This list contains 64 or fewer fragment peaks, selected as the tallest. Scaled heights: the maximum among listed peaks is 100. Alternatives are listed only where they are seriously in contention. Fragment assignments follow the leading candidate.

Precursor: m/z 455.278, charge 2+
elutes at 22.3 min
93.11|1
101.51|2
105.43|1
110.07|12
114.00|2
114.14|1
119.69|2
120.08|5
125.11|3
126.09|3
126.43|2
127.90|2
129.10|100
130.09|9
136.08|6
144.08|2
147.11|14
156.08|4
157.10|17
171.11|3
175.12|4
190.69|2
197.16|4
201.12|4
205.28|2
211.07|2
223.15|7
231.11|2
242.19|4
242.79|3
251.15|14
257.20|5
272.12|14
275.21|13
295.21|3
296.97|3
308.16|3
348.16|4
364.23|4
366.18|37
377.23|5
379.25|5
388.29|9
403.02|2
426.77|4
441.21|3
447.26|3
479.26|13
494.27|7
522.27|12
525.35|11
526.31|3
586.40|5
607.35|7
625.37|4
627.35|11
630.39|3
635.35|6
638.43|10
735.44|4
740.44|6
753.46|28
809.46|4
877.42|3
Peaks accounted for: 129.10 a2+, 366.18 int DLH, 753.46 y6+, 157.10 b2+, 147.11 y1+, 251.15 int LH, 272.12 b3+, 479.26 int DLHI, 275.21 y2+, 110.07 imm H, 522.27 b5+, 525.35 y4+, 638.43 y5+, 130.09 y1-NH3+, 388.29 y3+, 494.27 a5+, 223.15 int LH-CO, 607.35 a6+, 635.35 b6+, 257.20 y2-H2O+, 377.23 y6++, 379.25 int HIK, 364.23 int LHI, 735.44 y6-H2O+, 426.77 y7++, 242.19 int IK
Best match: GVDLHIKK
Reliability: 99%
Modified residues: none; Chemical formula: C41H72N12O11; Bonds covered: 7 of 7; Protein match: ABC transporter related (Fjoh_2454, A5FH35); Protein positions: 19-26; Protein's organism: Flavobacterium johnsoniae; Residues whose order the peaks leave open: none

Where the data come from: Sample organism: Flavobacterium johnsoniae UW101. Experimental condition: strain: UW101; extract: SDS-PAGE gel bands, trypsin digest. Cleaved with trypsin. Instrument: Orbitrap Fusion Lumos.